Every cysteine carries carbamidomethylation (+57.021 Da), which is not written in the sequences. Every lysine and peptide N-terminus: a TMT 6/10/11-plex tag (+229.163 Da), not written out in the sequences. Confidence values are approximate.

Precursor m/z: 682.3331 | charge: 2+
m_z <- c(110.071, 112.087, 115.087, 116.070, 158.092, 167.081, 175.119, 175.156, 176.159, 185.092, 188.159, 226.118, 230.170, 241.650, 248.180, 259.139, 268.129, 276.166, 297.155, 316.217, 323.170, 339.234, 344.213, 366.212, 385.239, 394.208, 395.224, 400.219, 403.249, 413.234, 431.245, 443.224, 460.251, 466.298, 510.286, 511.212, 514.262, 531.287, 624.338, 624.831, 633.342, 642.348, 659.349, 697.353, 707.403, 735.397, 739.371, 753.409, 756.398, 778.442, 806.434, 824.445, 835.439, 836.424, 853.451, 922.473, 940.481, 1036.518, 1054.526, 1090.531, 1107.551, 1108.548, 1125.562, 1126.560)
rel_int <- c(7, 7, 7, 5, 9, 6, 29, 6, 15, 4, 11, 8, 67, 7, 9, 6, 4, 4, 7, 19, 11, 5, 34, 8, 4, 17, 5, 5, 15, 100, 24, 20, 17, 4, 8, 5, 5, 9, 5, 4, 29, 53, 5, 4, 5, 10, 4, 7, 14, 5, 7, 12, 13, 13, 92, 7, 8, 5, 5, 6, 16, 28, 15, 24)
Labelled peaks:
- 175.119: y1
- 276.166: y2
- 460.251: y4
- 531.287: y5
- 659.349: y6
- 756.398: y7
- 853.451: y8
- 344.213: b1
- 511.212: b2
- 158.092: y1-NH3
- 259.139: y2-NH3
- 443.224: y4-NH3
- 514.262: y5-NH3
- 739.371: y7-NH3
- 835.439: y8-H2O
- 836.424: y8-NH3
- 922.473: y9-H3PO4
- 413.234: b2-H3PO4
- 510.286: b3-H3PO4
- 735.397: b5-H3PO4
- 806.434: b6-H3PO4
- 316.217: a1
- 633.342: prec-H3PO4(2+)
- 167.081: int PS-H2O
- 185.092: int PS
- 226.118: int PQ
- 297.155: int PQA
- 323.170: int PPQ
- 394.208: int PPQA
- 112.087: immonium R-NH3
- 230.170: tag ion
Peptide candidates:
  NS[Phospho]PPQAPSTR 99%
PTMs: phosphorylation on S2 | Chemical formula: C51[13C]4H92N16[15N]O21P | Mass error: +1.5 ppm | Bonds covered: 8 of 9 | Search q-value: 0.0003 | Measured neutral mass: 1362.652 Da | Residues whose order the peaks leave open: P7-S8

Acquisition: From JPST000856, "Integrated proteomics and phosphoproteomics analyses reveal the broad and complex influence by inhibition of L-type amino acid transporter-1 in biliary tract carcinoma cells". Species sampled: Homo sapiens. Conditions of this sample: strain: KKU-213; material: biliary tract cancer cells; extract: IMAC phosphopeptide enrichment. Proteins were proteolysed with trypsin. MS instrument: Q Exactive.